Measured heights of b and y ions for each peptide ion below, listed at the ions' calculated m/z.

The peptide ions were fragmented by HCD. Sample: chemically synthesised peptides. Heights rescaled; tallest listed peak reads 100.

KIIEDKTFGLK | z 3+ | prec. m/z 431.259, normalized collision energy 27
(147.113,49) "y1";(242.186,8) "b2";(260.197,8) "y2";(283.171,10) "y5++";(317.218,19) "y3";(347.218,13) "y6++";(355.270,5) "b3";(404.732,41) "y7++";(414.745,6) "b7++";(464.287,41) "y4";
(469.253,13) "y8++";(484.313,10) "b4";(516.790,17) "b9++";(525.795,100) "y9++";(565.334,56) "y5";(573.332,17) "b10++";(582.337,79) "y10++";(599.340,14) "b5";(693.429,6) "y6";(727.435,14) "b6";
(808.456,17) "y7";(937.499,41) "y8";(1050.583,10) "y9"

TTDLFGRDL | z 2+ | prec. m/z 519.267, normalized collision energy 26
(132.102,7) "y1";(203.103,31) "b2";(318.130,32) "b3";(360.706,2) "y6++";(431.214,9) "b4";(460.251,38) "y4";(468.743,3) "y8++";(578.282,2) "b5";(607.320,67) "y5";(720.404,33) "y6";
(791.405,3) "b7";(835.431,100) "y7";(906.432,3) "b8";(936.479,8) "y8"

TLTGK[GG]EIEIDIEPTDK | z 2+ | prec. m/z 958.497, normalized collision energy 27
(147.113,5) "y1";(215.139,14) "b2";(262.140,10) "y2";(316.187,7) "b3";(460.240,100) "y4";(530.264,12) "y9++";(589.283,30) "y5";(615.346,23) "b5";(702.367,19) "y6";(744.389,27) "b6";
(772.396,20) "y12++";(800.907,29) "y13++";(817.394,52) "y7";(851.431,73) "y14++";(857.473,22) "b7";(907.973,6) "y15++";(930.478,44) "y8";(986.515,17) "b8";(1059.520,44) "y9";(1099.599,17) "b9";
(1172.604,51) "y10";(1214.626,11) "b10";(1301.647,57) "y11";(1327.710,9) "b11";(1456.753,30) "b12";(1543.785,6) "y12";(1600.806,16) "y13";(1701.854,6) "y14"

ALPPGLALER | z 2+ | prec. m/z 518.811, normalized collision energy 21
(185.128,2) "b2";(426.751,100) "y8++";(755.441,2) "y7";(852.494,4) "y8"

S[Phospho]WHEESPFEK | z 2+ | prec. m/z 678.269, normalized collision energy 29
(147.113,37) "y1";(276.155,20) "y2";(423.224,4) "y3";(491.144,7) "b3";(501.730,100) "y8++";(520.277,25) "y4";(594.770,34) "y9++";(607.309,21) "y5";(620.186,3) "b4";(736.351,23) "y6";
(749.229,5) "b5";(836.261,6) "b6";(865.394,88) "y7";(1002.453,20) "y8";(1080.382,3) "b8";(1209.425,4) "b9"